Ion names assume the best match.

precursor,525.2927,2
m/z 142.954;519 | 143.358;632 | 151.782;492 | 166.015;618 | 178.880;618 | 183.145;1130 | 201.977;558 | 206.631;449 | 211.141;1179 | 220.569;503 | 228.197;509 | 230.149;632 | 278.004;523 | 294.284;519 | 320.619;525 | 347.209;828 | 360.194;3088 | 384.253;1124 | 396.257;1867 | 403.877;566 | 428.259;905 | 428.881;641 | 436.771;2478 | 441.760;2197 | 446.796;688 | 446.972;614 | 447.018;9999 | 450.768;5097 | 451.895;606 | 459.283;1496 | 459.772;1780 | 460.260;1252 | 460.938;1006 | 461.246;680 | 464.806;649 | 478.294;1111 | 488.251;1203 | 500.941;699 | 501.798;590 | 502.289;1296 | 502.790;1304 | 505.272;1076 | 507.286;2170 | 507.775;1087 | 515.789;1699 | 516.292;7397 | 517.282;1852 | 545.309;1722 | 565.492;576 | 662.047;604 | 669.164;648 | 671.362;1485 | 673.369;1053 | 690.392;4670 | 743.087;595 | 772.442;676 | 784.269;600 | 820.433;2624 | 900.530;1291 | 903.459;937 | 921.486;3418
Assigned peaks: 230.149: b2; 360.194: y3; 396.257: internal GKPI; 441.760: b8-H2O++; 450.768: b8++; 461.246: y8++; 488.251: b4-NH3; 505.272: b4; 516.292: parent-H2O++; 545.309: y5; 673.369: y6; 690.392: b6; 820.433: y7; 900.530: b8; 921.486: y8
Proposed peptide: KTFQGKPIM, firm, 99%
Modified residues: none | Formula: C48H80N12O12S | Calculated mass: 1048.5739 Da | Precursor error: -2.9 ppm | Matched intensity: 43% | Backbone bonds with an ion: 6 of 8 | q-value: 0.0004 | Source protein: La-related protein 4 (LARP4, Q71RC2) | Residues: 260-268 | Taxon: Homo sapiens | Observed mass: 1048.571 Da | Order not shown by the fragments: G5-K6, P7-I8

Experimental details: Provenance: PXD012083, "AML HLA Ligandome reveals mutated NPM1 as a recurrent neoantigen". Sample origin: Homo sapiens. The study profiles HLA class I and class II (HLA-DR) ligandomes of primary acute myeloid leukemia tumor samples and two AML cell lines to look for endogenous neoantigens from recurrent shared mutations such as NPM1. Thirteen patient PBMC samples were each measured three times with complementary acquisition methods on an Orbitrap Elite, and the cell lines were measured on a Fusion Lumos. The sample: material: peripheral blood mononuclear cells; clinical group: acute myeloid leukemia; extract: HLA-bound peptides (immunoprecipitation). No protease was added before measurement. Precursor fragmentation: CID.